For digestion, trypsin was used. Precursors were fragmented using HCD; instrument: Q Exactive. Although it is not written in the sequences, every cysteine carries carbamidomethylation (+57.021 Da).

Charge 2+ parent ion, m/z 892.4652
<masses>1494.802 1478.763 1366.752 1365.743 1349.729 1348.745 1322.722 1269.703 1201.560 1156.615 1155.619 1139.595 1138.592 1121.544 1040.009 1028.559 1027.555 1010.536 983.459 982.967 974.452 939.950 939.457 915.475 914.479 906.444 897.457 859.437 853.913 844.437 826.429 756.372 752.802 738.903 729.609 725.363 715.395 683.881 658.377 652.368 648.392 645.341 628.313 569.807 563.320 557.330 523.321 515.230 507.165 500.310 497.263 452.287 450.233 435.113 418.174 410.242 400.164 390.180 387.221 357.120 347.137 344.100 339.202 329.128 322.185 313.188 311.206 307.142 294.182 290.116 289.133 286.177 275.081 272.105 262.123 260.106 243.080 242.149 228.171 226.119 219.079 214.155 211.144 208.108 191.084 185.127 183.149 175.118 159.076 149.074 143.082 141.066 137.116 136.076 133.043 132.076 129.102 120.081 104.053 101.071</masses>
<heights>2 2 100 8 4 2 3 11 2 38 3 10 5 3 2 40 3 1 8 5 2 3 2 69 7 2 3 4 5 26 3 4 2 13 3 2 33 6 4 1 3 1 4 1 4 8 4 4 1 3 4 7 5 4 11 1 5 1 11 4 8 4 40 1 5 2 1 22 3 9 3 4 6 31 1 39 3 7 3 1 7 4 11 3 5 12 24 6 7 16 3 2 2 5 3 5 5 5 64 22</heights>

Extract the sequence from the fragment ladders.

Converting the precursor at m/z 892.4652 (2+) to neutral mass gives 1782.916 Da.

y ladder from the C-terminus, baseline water + proton = 19.018:
y1 185.127: +166.109 = R(+10.01)
y2 286.177: +101.050 = T
y3 387.221: +101.044 = T
y4 500.310: +113.089 = L/I
y5 557.330: +57.020 = G
y6 658.377: +101.047 = T
y7 715.395: +57.018 = G
y8 844.437: +129.042 = E
y9 915.475: +71.038 = A
y10 1028.559: +113.084 = L/I
y11 1156.615: +128.056 = Q
y12 1269.703: +113.088 = L/I
y13 1366.752: +97.049 = P
y14 1494.802: +128.050 = Q
The whole peptide (MH+) lies 289.12 above the last y ion, matching a stretch that the mass alone does not identify

From the N-terminus, the b series, with one proton (1.007) as its origin:
b2 159.076: +158.069 = a gap that could be A + S, or G + T
b3 290.116: +131.040 = M
b4 418.174: +128.058 = Q
b5 515.230: +97.056 = P
b6 628.313: +113.083 = L/I
b7 756.372: +128.059 = Q

These singly charged ions give only part of the sequence: {158.069}MQPLQLAEGTGLTTR[+10.0083]. Leu and Ile weigh the same, so both are written L.

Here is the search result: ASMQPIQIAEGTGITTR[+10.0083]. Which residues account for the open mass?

Gap 158.069 -> AS (158.069)
Whole peptide: calculated 1782.917 Da, measured 1782.916.

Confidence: very strong
Ion assignments:
Q immonium 101.071
M immonium 104.053
b2-H2O 141.066
b2 159.076
int PI-CO 183.149
y1 185.127
int SM-CO 191.084
int PI 211.144
int IQ-CO 214.155
int SM 219.079
int QP 226.119
int IQ 242.149
int MQ 260.106
a3 262.123
b3-H2O 272.105
y2 286.177
b3 290.116
int QIA 313.188
int SMQ-H2O 329.128
int QPI 339.202
int SMQ 347.137
y3 387.221
a4 390.180
b4-H2O 400.164
b4 418.174
int PIQI 452.287
y4 500.310
b5 515.230
int PIQIA 523.321
y5 557.330
y11-H2O++ 569.807
b6 628.313
int PIQIAE 652.368
y6 658.377
y13++ 683.881
y7 715.395
y14-H2O++ 738.903
b7 756.372
y8-H2O 826.429
y8 844.437
y9-H2O 897.457
y9 915.475
y10 1028.559
y11-NH3 1139.595
y11 1156.615
y12 1269.703
y13-H2O 1348.745
y13-NH3 1349.729
y13 1366.752
y14 1494.802